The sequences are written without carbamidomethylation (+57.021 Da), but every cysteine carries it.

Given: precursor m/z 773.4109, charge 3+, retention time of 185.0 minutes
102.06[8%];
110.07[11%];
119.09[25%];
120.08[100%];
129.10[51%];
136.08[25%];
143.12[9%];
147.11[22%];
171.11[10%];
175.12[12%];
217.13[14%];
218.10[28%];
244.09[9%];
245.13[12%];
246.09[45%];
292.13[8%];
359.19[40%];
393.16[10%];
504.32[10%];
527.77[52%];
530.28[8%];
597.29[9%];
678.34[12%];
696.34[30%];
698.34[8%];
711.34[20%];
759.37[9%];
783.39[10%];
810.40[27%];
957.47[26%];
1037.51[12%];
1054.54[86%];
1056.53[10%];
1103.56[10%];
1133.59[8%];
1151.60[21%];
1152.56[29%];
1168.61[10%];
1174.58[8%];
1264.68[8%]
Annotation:
- 147.11: y1
- 359.19: y3
- 597.29: y5
- 711.34: y6
- 810.40: y7
- 957.47: y8
- 1054.54: y9
- 527.77: y9++
- 171.11: b2
- 1151.60: b11
- 1264.68: b12
- 129.10: y1-H2O
- 1037.51: y9-NH3
- 1133.59: b11-H2O
- 143.12: a2
- 217.13: int. PF-CO
- 245.13: int. PF
- 696.34: int. PFVNTH
- 110.07: immonium H
- 120.08: immonium F
Rank 1: IGFGSFVDKTVLPFVNTHPDK
Conf.: strong, 90%
Mods: none; Cleavages seen: 9 of 20; Protein: Integrin beta-2 (ITGB2, P05107); Observed mass: 2317.211 Da

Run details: This one is from Homo sapiens. Conditions of this sample: material: peripheral blood mononuclear cells; treatment: inflammatory stimulation plus dexamethasone; extract: cytoplasmic proteins. Digestion of the proteins employed trypsin. Frag. method: HCD.